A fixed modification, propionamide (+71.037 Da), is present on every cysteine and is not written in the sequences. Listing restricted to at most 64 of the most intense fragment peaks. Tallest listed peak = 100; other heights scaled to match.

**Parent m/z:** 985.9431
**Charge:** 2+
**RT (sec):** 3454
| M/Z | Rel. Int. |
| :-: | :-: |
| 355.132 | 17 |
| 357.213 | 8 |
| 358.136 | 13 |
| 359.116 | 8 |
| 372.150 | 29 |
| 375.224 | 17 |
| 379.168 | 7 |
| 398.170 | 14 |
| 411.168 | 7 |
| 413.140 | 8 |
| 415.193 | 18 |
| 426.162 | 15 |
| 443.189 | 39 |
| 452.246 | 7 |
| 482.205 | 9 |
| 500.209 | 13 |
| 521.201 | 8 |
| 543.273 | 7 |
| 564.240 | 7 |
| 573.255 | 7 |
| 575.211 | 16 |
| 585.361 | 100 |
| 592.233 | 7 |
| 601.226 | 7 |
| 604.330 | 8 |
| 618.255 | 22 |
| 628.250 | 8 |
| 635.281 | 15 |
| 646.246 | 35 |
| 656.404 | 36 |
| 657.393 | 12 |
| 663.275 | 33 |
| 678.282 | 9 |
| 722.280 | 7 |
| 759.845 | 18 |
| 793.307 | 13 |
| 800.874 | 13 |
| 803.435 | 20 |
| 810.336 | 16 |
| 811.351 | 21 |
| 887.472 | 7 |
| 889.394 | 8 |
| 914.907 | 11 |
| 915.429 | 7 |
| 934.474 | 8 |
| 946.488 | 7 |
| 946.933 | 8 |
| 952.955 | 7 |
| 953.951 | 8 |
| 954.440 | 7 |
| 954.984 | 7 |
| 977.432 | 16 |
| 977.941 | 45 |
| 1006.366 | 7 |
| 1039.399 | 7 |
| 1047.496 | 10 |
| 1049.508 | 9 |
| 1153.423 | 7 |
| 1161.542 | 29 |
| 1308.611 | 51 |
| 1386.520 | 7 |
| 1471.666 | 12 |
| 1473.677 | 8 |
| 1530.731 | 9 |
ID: AANDAGYFNDEM[+15.9949]APIEVK 99%
Modified residues: oxidation on M12
Monoisotopic mass: 1969.8728 Da
Mass error: -0.6 ppm
Explained intensity: 60%
Cleavages seen: 12 of 17
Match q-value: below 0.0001
From protein: 3-ketoacyl-CoA thiolase, mitochondrial (ACAA2, P42765)
Location: 192-209
Precursor neutral mass: 1969.872 Da
Order not fixed by the main ion series: N3-D4, P14-I15, E16-K18
Peak annotations:
y3-H2O	357.213
internal NDAG	358.136
internal NDE	359.116
b4	372.150
y3	375.224
a5	415.193
b5-NH3	426.162
b5	443.189
b6-H2O	482.205
b6	500.209
y5	585.361
a7	635.281
b7-NH3	646.246
y6	656.404
b7	663.275
b8-NH3	793.307
y7	803.435
b8	810.336
y16(2+)	914.907
parent-NH3(2+)	977.432
b10	1039.399
y9	1047.496
y10	1161.542
y11	1308.611
b13	1386.520
y12	1471.666

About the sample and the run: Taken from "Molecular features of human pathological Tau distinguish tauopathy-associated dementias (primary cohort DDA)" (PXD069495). Taxon: Homo sapiens. Conditions of this sample: material: cerebral cortex; clinical group: chronic traumatic encephalopathy; extract: sarkosyl-insoluble fraction. Digestion enzyme: trypsin. Spectra from timsTOF Pro.